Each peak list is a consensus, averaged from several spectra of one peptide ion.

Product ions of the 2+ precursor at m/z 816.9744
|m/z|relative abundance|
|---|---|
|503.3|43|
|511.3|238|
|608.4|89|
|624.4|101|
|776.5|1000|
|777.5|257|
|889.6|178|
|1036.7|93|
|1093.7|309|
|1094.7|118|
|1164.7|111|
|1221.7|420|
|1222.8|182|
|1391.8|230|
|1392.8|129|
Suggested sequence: IQGIGAGFIPANLDL[Label:13C(6)]K
Estimated confidence: secure, 99%
Explained intensity: 89% | From protein: Cysteine synthase A (cysK, P0ABK5) | Residues: 227-242 | Order not shown by the fragments: I1-Q2, G3-I4, P10-A11, N12-K16
Peak annotations:
608.4,y5
776.5,y7
889.6,y8
1036.7,y9
1093.7,y10
1164.7,y11
1221.7,y12
1391.8,y14
777.5,y7 isotope
1094.7,y10 isotope
1222.8,y12 isotope
1392.8,y14 isotope

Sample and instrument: Sample species: Escherichia coli. Note that fragmentation was by HCD. Fragment masses are of low resolution, good to about 0.5 m/z.